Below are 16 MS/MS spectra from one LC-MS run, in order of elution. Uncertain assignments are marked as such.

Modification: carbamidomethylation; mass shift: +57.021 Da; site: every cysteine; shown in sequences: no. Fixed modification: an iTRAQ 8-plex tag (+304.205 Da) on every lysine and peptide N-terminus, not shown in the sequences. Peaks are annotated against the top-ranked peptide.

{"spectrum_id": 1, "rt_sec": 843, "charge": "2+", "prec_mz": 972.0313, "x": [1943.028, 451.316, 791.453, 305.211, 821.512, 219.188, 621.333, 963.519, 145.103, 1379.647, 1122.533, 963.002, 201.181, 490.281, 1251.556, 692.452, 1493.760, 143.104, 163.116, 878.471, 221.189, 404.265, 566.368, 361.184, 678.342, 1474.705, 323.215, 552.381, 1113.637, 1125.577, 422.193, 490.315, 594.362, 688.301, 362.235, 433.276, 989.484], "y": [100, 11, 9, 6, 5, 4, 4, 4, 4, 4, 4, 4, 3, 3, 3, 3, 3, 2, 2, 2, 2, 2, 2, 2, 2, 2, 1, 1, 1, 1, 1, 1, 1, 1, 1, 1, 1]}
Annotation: tag ion = 305.211 | b1+ = 362.235 | y1+ = 451.316 | b3+ = 621.333 | b4+ = 678.342 | y3+ = 692.452 | b5+ = 791.453 | y4+ = 821.512 | b6+ = 878.471 | prec-H2O++ = 963.002 | prec-NH3++ = 963.519 | b7-H2O+ = 989.484 | b8+ = 1122.533 | b10+ = 1379.647 | b11-H2O+ = 1474.705 | prec+ = 1943.028
Rank 1: GQMGLSEDEQIK, 99%
Theoretical neutral mass: 1942.0291 Da
Precursor neutral mass: 1942.048 Da

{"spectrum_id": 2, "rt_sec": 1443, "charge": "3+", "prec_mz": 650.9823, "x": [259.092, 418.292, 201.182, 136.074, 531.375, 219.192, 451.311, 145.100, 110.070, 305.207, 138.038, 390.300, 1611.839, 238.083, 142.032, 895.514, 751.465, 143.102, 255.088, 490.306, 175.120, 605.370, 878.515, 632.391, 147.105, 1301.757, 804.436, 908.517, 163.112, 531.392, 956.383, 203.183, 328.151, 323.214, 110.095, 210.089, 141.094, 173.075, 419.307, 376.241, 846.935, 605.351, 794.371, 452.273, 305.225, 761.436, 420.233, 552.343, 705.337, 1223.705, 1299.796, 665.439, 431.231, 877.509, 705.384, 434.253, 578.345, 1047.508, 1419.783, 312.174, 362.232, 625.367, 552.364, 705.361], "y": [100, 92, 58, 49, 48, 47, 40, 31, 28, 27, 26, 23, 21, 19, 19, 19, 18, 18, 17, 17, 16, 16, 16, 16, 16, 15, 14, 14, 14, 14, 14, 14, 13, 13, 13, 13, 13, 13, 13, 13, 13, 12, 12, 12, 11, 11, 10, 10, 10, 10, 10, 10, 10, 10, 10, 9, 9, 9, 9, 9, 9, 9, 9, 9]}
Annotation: -
Rank 1: no peptide assigned
Precursor neutral mass: 1949.925 Da

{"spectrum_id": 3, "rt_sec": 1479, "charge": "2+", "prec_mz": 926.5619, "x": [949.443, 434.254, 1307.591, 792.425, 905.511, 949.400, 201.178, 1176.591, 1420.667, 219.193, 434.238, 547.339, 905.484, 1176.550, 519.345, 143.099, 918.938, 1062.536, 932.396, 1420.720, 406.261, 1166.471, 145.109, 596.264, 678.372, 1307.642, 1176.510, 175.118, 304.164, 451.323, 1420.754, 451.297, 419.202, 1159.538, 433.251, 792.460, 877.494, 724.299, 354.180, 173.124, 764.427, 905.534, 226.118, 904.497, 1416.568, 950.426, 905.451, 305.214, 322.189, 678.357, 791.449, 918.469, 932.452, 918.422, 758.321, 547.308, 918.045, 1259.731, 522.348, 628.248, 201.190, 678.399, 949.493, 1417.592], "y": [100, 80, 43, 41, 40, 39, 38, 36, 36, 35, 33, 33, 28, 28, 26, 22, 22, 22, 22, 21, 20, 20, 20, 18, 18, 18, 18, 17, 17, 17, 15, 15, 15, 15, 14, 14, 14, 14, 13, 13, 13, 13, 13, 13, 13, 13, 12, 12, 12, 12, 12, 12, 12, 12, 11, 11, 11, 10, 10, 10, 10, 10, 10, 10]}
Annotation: tag ion = 305.214 | b1+ = 406.261 | y1+ = 451.323 | b2+ = 519.345 | y2+ = 522.348 | b5+ = 791.449 | prec-NH3++ = 918.045 | b10+ = 1259.731
Rank 1: TISANIAANVAAK, 90%
Theoretical neutral mass: 1851.1039 Da
Precursor neutral mass: 1851.109 Da

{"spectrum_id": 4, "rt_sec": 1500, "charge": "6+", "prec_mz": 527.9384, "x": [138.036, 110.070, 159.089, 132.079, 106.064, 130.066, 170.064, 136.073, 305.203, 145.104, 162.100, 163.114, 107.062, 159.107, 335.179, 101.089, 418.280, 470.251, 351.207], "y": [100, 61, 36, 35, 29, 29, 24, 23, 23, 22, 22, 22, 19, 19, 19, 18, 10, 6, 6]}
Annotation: -
Rank 1: not identified
Precursor neutral mass: 3161.587 Da

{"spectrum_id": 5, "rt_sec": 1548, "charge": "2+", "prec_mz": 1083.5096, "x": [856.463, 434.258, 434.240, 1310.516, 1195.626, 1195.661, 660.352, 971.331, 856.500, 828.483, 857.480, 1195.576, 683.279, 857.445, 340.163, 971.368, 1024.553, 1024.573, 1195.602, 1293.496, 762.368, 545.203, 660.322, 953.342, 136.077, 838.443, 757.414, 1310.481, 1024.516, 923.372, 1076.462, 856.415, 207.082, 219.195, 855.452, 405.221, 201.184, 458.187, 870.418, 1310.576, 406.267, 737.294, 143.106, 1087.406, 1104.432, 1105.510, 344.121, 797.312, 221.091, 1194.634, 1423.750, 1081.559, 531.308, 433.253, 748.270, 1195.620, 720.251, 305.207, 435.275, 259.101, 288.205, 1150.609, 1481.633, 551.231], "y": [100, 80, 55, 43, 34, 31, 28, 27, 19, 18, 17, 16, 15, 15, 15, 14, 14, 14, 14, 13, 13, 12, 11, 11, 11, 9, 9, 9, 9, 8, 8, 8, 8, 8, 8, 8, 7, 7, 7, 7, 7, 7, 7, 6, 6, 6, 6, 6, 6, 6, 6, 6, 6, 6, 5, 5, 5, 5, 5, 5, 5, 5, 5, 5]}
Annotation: imm Y = 136.077 | y2+ = 207.082 | int GY = 221.091 | int PAGN = 340.163 | a1+ = 406.267 | b1+ = 434.258 | b2+ = 531.308 | int PMDNS = 545.203 | b3+ = 660.352 | b4+ = 757.414 | a5+ = 828.483 | b5+ = 856.463 | y9-H2O+ = 953.342 | y9+ = 971.368 | b7+ = 1024.553 | b9+ = 1195.626 | y13-NH3+ = 1293.496 | y13+ = 1310.516
Rank 1: EPEPVPAGNPMDNSGYGM, 90%
Theoretical neutral mass: 2164.9712 Da
Precursor neutral mass: 2165.005 Da

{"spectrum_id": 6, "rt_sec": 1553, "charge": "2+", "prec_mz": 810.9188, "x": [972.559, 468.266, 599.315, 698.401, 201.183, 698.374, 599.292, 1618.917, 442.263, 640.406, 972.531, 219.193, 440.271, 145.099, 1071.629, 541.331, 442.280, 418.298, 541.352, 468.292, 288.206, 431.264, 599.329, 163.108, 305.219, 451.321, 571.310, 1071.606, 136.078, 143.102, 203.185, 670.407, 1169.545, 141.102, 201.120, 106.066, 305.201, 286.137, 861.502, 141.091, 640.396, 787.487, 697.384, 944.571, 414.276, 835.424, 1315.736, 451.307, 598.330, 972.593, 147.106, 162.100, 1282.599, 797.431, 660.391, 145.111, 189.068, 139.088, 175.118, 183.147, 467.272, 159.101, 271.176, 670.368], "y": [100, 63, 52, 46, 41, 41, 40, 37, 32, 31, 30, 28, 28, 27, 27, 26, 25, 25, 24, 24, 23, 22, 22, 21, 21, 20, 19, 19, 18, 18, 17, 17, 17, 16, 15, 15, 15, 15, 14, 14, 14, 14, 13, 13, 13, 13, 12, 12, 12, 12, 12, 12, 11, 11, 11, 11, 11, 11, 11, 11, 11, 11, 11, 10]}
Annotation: -
Rank 1: no confident match
Precursor neutral mass: 1619.823 Da

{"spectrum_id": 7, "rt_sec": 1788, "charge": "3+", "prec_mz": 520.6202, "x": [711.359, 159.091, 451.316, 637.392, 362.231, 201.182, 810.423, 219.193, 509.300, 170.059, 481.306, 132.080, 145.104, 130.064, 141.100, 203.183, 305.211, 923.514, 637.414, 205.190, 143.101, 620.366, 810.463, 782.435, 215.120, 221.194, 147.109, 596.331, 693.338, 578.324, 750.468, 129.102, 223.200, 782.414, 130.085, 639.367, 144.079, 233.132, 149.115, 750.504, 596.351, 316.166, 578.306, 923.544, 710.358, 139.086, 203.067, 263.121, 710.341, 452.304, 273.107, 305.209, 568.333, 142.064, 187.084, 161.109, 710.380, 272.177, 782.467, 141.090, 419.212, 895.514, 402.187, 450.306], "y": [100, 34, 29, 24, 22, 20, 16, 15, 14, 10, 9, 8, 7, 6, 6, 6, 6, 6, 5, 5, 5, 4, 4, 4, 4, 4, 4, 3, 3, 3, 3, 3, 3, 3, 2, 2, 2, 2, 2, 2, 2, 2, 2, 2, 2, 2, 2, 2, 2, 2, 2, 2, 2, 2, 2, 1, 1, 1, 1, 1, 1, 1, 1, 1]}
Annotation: tag ion = 305.211 | b1+ = 362.231 | y1+ = 451.316 | y3-NH3+ = 620.366 | y3+ = 637.392 | y4+ = 750.468 | a5+ = 782.435 | b5+ = 810.423 | a6+ = 895.514 | b6+ = 923.514
Rank 1: GVFDSIGEK, 25%
Precursor neutral mass: 1558.839 Da

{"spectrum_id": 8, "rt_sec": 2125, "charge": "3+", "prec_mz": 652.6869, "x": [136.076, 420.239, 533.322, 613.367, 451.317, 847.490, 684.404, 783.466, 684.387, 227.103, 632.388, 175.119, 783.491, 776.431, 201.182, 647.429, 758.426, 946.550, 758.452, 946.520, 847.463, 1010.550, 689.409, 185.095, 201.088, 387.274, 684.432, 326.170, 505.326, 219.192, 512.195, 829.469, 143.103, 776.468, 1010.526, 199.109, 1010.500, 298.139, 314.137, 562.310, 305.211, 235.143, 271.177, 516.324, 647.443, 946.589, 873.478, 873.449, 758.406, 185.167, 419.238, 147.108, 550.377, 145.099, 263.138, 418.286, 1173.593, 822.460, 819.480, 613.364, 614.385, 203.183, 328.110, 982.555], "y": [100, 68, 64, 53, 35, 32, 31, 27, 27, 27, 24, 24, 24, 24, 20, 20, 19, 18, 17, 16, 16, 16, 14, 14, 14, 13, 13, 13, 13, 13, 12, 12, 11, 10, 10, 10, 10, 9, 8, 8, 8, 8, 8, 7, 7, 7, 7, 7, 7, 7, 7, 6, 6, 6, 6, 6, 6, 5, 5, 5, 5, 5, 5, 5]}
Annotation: imm Y = 136.076 | y1+ = 175.119 | int PE-CO = 199.109 | int PE = 227.103 | int YV-CO = 235.143 | int YV = 263.138 | y2-NH3+ = 271.177 | int APE = 298.139 | tag ion = 305.211 | int PEV = 326.170 | y3+ = 387.274 | b1+ = 420.239 | a2+ = 505.326 | y4+ = 516.324 | b2+ = 533.322 | y5+ = 613.367 | b3-H2O+ = 614.385 | b3+ = 632.388 | y6+ = 684.404 | b4+ = 689.409 | b5-H2O+ = 758.426 | b5+ = 776.431 | y7+ = 783.466 | b6-H2O+ = 829.469 | b6+ = 847.490 | y8+ = 946.550 | a7+ = 982.555 | b7+ = 1010.550 | b8+ = 1173.593
Rank 1: DLVGSAYYVAPEVLR, 90%; DIVGSAYYVAPEVLR, 10%
Theoretical neutral mass: 1955.0671 Da
Precursor neutral mass: 1955.039 Da

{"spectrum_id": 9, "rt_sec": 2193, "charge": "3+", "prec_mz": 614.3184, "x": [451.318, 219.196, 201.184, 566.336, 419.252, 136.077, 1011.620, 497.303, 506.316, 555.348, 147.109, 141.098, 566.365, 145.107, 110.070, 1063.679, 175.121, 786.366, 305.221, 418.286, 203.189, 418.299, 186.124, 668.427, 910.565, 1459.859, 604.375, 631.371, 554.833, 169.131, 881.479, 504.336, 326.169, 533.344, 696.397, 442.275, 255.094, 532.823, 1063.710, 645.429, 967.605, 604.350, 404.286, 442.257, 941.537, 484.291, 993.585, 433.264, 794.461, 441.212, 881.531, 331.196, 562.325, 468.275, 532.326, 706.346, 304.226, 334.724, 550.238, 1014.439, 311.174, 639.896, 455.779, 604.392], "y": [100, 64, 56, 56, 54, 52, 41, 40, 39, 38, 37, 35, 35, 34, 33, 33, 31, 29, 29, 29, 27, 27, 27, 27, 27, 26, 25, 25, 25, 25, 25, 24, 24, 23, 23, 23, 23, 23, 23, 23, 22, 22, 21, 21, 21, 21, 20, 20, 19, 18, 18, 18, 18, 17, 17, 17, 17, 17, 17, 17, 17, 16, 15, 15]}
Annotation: -
Rank 1: no reliable match
Precursor neutral mass: 1839.933 Da

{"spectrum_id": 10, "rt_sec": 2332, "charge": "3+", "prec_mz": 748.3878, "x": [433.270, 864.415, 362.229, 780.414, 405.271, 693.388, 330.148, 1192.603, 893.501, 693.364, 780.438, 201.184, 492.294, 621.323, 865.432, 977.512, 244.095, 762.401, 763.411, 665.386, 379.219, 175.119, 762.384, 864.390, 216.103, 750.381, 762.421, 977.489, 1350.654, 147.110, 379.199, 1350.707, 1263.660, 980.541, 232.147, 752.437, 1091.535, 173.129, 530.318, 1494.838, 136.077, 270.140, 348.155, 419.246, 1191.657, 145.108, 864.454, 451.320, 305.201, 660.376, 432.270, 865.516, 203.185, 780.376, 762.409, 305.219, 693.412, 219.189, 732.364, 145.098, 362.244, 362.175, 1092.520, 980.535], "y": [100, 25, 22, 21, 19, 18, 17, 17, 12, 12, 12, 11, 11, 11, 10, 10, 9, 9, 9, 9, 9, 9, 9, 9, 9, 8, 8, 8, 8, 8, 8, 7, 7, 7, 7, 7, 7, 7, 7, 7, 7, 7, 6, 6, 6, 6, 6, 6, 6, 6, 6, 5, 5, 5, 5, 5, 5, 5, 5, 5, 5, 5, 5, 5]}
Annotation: imm Y = 136.077 | y1+ = 175.119 | int PYS = 348.155 | b1+ = 362.229 | a2+ = 405.271 | b2+ = 433.270 | y4+ = 492.294 | b3+ = 530.318 | a4+ = 665.386 | b4+ = 693.388 | y13++ = 732.364 | y6+ = 750.381 | b5-H2O+ = 762.409 | b5+ = 780.414 | y7+ = 864.415 | b6+ = 893.501 | y8+ = 977.512 | b7+ = 980.535 | y9+ = 1091.535 | y10+ = 1192.603 | y12+ = 1350.654
Rank 1: GAPYSISATNLNEELFGR, 99%
Theoretical neutral mass: 2242.1537 Da
From protein: RNase H type-1 domain-containing protein (Ahy_A05g022470, A0A445D0R4)
Precursor neutral mass: 2242.142 Da

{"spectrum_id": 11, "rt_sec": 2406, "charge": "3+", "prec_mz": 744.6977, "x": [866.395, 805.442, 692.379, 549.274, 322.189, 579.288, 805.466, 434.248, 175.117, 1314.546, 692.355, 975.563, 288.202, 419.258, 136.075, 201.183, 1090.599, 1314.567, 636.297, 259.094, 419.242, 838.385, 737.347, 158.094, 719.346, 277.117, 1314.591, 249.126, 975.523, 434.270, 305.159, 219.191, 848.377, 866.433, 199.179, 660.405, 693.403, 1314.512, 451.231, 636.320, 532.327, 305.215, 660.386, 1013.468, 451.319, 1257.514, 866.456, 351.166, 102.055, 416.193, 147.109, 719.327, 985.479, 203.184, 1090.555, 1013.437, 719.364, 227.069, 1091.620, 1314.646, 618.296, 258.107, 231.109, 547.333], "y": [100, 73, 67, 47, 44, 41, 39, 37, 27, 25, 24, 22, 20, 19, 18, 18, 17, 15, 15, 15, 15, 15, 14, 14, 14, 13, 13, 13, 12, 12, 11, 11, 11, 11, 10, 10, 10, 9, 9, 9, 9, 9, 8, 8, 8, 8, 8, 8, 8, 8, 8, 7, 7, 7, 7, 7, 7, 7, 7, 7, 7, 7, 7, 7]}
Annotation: imm E = 102.055 | y1-NH3+ = 158.094 | y1+ = 175.117 | int EF-CO = 249.126 | int QE = 258.107 | int EF = 277.117 | y2-NH3+ = 305.159 | tag ion = 305.215 | y2+ = 322.189 | b1+ = 434.248 | y3+ = 451.231 | b2+ = 549.274 | y4+ = 579.288 | b3-H2O+ = 618.296 | b3+ = 636.320 | y5+ = 692.379 | b4-H2O+ = 719.346 | y6+ = 805.466 | b5+ = 866.395 | y8+ = 975.563 | a6+ = 985.479 | b6+ = 1013.468 | y9+ = 1090.599 | b9+ = 1314.567
Rank 1: EDSTEFEDGIIIQEFR, 99%
Theoretical neutral mass: 2231.0901 Da
Precursor neutral mass: 2231.071 Da

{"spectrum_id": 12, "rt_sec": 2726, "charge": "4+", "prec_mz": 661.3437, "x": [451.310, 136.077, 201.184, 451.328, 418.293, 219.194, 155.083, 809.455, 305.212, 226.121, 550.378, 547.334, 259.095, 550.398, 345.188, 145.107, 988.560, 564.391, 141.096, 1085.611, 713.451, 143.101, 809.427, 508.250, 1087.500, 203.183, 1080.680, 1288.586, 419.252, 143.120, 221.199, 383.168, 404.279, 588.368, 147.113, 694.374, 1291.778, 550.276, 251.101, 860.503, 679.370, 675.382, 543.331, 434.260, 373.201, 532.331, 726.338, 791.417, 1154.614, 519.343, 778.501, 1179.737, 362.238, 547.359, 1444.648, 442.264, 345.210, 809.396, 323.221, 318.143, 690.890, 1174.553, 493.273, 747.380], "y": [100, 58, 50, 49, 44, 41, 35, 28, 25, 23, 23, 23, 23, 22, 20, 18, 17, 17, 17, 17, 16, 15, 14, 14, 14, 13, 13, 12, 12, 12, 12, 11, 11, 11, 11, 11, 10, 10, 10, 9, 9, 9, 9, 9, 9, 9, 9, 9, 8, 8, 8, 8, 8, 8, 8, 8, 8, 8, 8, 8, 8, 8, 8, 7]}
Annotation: imm Y = 136.077 | b1+ = 418.293 | y1+ = 451.310 | a2+ = 519.343 | b2+ = 547.334 | y2+ = 550.378 | y3+ = 713.451 | b4-H2O+ = 791.417 | b4+ = 809.427 | y4+ = 860.503 | y6+ = 988.560 | y7+ = 1085.611 | b6+ = 1087.500 | b7+ = 1174.553 | b8+ = 1288.586 | b10+ = 1444.648
Rank 1: IEFDYDSNVGIPGAFYVK, 99%
Theoretical neutral mass: 2641.3889 Da
Precursor neutral mass: 2641.346 Da

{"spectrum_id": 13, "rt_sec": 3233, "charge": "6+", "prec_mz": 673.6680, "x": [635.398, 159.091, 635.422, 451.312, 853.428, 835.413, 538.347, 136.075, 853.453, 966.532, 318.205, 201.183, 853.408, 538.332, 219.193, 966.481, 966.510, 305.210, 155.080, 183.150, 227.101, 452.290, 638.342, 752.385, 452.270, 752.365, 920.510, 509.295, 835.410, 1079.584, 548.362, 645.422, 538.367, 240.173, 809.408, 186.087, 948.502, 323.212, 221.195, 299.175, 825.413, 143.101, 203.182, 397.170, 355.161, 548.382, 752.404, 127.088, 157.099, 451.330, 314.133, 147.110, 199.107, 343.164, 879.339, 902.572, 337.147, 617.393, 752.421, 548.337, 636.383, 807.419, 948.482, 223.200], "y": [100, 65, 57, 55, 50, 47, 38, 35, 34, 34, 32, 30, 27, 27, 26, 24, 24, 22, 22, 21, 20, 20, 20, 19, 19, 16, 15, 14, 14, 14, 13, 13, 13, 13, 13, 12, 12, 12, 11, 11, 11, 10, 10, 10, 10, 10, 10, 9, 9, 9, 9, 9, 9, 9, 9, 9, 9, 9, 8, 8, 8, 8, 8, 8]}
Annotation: imm Y = 136.075 | int GP = 155.080 | imm W = 159.091 | int AN = 186.087 | int PE-CO = 199.107 | int PE = 227.101 | tag ion = 305.210 | int PES = 314.133 | y3++ = 318.205 | y1+ = 451.312 | b1+ = 452.290 | b2+ = 509.295 | y2+ = 538.347 | y3-H2O+ = 617.393 | y3+ = 635.398 | b3+ = 638.342 | b4+ = 752.385 | b5-H2O+ = 835.413 | b5+ = 853.428 | y6+ = 902.572 | b6-H2O+ = 948.502 | b6+ = 966.510 | b7+ = 1079.584
Rank 1: FGENTIIANIDTGVWPESTSFDDTGYGPIPSK, 90%
Theoretical neutral mass: 4036.0203 Da
From protein: Subtilisin-like protease (Ahy_A04g017838, A0A445DC98)
Precursor neutral mass: 4035.964 Da

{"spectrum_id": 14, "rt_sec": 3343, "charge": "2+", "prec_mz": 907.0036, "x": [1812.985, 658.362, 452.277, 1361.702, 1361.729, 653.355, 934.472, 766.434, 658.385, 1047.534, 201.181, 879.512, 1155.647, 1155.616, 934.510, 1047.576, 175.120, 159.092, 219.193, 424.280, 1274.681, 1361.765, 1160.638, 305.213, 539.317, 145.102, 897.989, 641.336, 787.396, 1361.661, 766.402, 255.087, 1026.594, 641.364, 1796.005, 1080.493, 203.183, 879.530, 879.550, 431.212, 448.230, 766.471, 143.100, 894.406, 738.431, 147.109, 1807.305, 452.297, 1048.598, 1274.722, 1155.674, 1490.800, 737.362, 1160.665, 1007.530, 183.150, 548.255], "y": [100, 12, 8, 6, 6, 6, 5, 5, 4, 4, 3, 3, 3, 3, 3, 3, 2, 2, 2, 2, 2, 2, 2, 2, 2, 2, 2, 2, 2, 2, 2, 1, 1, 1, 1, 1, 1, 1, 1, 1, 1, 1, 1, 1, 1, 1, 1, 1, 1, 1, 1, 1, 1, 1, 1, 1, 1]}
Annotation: imm W = 159.092 | y1+ = 175.120 | tag ion = 305.213 | a1+ = 424.280 | y3-NH3+ = 431.212 | y3+ = 448.230 | b1+ = 452.277 | b2+ = 539.317 | y5-NH3+ = 641.336 | b3+ = 653.355 | y5+ = 658.362 | b4+ = 766.434 | y6+ = 787.396 | b5+ = 879.530 | prec-H2O++ = 897.989 | y7+ = 934.472 | b6+ = 1026.594 | y8+ = 1047.576 | b7+ = 1155.647 | y9+ = 1160.638 | y10+ = 1274.681 | y11+ = 1361.729 | prec+ = 1812.985
Rank 1: FSNLIFEPLWSR, 99%
Theoretical neutral mass: 1811.9877 Da
From protein: Glucose-6-phosphate 1-dehydrogenase (Ahy_A04g017237, A0A445DAE4)
Precursor neutral mass: 1811.993 Da

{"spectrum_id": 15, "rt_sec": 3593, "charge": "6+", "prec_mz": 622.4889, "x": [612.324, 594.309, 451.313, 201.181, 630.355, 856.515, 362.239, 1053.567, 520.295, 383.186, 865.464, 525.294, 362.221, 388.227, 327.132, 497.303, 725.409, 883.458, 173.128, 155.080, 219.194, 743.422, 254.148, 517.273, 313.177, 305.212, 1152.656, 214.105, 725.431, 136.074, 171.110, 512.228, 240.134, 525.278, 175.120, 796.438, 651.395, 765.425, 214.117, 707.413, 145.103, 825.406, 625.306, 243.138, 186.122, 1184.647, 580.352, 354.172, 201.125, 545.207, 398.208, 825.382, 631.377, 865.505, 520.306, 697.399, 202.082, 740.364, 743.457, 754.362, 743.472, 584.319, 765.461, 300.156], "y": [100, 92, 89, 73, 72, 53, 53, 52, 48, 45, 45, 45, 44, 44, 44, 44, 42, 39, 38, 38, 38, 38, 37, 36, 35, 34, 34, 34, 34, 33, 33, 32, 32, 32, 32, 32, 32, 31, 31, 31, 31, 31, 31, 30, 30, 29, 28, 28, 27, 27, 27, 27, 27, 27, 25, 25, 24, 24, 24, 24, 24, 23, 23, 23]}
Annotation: imm Y = 136.074 | int PGV = 254.148 | int EAV = 300.156 | tag ion = 305.212 | b1+ = 362.239 | y1+ = 451.313 | a2+ = 497.303 | b2+ = 525.294 | y2+ = 580.352 | b3-H2O+ = 594.309 | b3+ = 612.324 | y3+ = 651.395 | b4-H2O+ = 707.413 | b4+ = 725.409 | y4+ = 765.425 | b5+ = 796.438 | b6-H2O+ = 865.464 | b8+ = 1053.567 | b9+ = 1152.656
Rank 1: GYSIASLGVFPGVEELEAVVSNEDVVNAEK, 90%
Theoretical neutral mass: 3728.9610 Da
Precursor neutral mass: 3728.890 Da

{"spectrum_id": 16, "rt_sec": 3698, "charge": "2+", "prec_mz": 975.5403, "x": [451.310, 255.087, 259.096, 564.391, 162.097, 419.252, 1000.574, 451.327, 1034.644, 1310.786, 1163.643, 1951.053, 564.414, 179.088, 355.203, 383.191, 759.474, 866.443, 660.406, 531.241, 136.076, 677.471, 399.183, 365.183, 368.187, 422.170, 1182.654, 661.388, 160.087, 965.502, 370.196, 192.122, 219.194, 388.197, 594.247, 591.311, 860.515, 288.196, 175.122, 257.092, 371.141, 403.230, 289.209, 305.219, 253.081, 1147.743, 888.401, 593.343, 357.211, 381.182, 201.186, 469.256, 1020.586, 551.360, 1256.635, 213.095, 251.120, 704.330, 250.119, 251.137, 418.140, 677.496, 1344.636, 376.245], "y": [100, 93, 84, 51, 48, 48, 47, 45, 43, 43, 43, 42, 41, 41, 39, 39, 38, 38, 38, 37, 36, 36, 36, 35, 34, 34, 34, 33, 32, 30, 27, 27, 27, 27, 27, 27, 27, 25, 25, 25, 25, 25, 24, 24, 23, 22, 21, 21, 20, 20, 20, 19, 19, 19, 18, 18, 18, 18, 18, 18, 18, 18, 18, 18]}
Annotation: -
Rank 1: unknown
Precursor neutral mass: 1949.066 Da

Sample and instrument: Material from Arachis hypogaea was analysed. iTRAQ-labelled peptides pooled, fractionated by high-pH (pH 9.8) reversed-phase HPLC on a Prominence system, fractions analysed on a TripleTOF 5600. Recorded for this sample: run type: fraction series; material: shell; extract: high-pH reversed-phase peptide fraction; itraq channels: mixed treatment conditions. Cleaved with trypsin. Spectra were acquired on TripleTOF 5600.